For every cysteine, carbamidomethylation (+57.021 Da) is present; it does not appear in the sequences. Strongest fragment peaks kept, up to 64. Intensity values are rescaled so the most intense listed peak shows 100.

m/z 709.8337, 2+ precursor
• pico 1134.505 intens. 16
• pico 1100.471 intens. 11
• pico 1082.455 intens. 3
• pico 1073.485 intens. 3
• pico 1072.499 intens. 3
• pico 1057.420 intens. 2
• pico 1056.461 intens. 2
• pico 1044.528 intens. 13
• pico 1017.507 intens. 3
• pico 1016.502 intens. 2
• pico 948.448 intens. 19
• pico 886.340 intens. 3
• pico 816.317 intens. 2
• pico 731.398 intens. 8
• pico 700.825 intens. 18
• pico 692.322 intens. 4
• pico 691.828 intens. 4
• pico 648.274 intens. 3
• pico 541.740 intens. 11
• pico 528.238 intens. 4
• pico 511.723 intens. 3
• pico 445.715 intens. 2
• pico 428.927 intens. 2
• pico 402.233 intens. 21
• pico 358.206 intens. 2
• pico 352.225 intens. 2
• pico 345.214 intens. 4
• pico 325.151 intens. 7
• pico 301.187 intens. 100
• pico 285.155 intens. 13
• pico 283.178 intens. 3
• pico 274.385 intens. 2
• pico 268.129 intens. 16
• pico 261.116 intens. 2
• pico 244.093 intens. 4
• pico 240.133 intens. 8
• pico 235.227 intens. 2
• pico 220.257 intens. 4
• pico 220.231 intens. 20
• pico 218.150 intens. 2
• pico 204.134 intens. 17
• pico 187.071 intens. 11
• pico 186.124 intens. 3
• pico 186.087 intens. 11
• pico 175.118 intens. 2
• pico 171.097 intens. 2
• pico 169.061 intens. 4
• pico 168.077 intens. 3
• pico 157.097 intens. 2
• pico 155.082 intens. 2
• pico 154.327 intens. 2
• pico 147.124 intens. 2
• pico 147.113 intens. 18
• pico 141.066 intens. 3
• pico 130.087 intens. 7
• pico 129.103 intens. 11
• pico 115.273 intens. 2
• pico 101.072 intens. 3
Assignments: 147.113 (y_1+), 204.134 (y_2+), 301.187 (y_3+), 402.233 (y_4+), 731.398 (y_7+), 948.448 (y_9+), 1134.505 (y_11+), 186.087 (b_2+), 285.155 (b_3+), 528.238 (b_6+), 129.103 (y_1-H2O+), 130.087 (y_1-NH3+), 186.124 (y_2-H2O+), 283.178 (y_3-H2O+), 168.077 (b_2-H2O+), 169.061 (b_2-NH3+), 268.129 (b_3-NH3+), 325.151 (b_4-NH3+), 886.340 (b_9-H2O+), 1100.471 (b_11-H2O+), 101.072 (a_1+), 700.825 (precursor-H2O++), 155.082 (int PG), 157.097 (int GV), 187.071 (int GE), 244.093 (int GEG)
Candidate peptides: {"QGVGEGCSELTPGK": 0.99}
PTMs: only the fixed ones; Molecular formula: C57H95N17O23S; Monoisotopic mass: 1417.6507 Da; Precursor mass error: +1.5 ppm; Bond coverage: 9 of 13; Protein match: GH14121p (Dmel\CG8043, Q9VHN4); Position in protein: 214-227; Observed mass: 1417.653 Da; Stretches of unproven order: Q1-G2, G4-E5, S8-L10

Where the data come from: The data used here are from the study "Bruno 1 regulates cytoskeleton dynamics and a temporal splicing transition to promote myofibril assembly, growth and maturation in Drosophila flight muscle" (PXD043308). The sample was obtained from Drosophila melanogaster. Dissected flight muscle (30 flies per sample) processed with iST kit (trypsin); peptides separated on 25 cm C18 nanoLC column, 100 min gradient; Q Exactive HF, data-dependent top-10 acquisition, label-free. The digest was prepared with trypsin. Instrument used: Q Exactive HF. Fragmentation used: HCD.